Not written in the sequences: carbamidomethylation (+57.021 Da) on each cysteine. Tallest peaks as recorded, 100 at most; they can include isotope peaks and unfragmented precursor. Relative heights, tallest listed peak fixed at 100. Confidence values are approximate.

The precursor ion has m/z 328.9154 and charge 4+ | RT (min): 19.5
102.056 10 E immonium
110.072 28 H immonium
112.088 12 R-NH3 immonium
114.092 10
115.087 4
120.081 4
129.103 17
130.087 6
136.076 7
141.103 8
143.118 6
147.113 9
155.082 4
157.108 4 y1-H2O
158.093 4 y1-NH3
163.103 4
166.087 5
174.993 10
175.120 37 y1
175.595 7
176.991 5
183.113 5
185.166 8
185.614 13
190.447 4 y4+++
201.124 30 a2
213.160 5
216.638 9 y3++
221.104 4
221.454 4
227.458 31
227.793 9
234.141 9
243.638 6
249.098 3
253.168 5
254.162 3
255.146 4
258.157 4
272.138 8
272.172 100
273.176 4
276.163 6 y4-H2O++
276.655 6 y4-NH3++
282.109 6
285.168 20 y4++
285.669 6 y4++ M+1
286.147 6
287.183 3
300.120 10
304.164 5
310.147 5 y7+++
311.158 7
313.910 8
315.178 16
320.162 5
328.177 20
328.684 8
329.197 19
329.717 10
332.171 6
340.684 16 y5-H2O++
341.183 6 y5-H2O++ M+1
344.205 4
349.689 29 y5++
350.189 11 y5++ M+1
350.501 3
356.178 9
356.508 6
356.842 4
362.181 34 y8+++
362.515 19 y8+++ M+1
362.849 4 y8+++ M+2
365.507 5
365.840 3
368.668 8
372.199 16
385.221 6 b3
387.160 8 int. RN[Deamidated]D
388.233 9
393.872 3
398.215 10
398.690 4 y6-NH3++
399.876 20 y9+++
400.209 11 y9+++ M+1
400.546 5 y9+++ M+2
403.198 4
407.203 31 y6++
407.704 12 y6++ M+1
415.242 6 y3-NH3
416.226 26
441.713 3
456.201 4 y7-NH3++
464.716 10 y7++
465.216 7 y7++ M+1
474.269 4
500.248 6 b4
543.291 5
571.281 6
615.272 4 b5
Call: DLRN[Deamidated]DEHTRR 99%
Chemical formula: C51H85N21O20
Calculated monoisotopic mass: 1311.6280 Da
Mass error: +3.4 ppm
Cleavages seen: 8 of 9
Neutral mass: 1311.632 Da

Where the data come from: In terms of species, the sample is from Homo sapiens. Experimental condition: material: colorectal tissue, microdissected cells (FFPE); clinical group: adenoma. The digest was prepared with trypsin. MS/MS fragmentation: HCD.